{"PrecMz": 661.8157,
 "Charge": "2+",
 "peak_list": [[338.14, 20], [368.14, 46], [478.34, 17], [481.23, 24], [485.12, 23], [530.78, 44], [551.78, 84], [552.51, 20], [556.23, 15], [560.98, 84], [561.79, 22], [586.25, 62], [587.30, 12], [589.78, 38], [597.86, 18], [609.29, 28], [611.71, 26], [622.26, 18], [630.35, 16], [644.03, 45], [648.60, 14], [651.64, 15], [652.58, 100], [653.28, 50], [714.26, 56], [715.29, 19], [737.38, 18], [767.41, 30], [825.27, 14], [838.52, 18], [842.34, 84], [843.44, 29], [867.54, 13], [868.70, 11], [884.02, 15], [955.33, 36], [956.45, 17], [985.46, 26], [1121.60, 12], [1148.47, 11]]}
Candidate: GYFLQQTM[+15.9949]YR [99%]
Error: +3.3 ppm
Explained intensity: 58%
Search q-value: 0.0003
Source protein: Lactoylglutathione lyase (KP509_01G022700, A0A8T2VIW8)
Neutral mass: 1321.617 Da
Order not shown by the fragments: G1-Y2
Interpreted peaks: y2 (338.14), y3 (485.12), y4 (586.25), y5 (714.26), y6 (842.34), y7 (955.33), y7 2+ (478.34), y8 2+ (551.78), b3 (368.14), b4 (481.23), b5 (609.29), b6 (737.38), b7 (838.52), b8 (985.46), b9 (1148.47), prec-H2O 2+ (652.58), y4 13C (587.30), y5 13C (715.29), y6 13C (843.44), y7 13C (956.45)

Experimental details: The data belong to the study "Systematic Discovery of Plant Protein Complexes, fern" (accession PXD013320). Taxonomy: Ceratopteris richardii. Recorded for this sample: run type: fraction series; material: frond extract; extract: native extract, size exclusion chromatography. Peptides were produced with trypsin as the protease. Instrument: Orbitrap Fusion. Expect fragment mass errors of up to 0.5 m/z.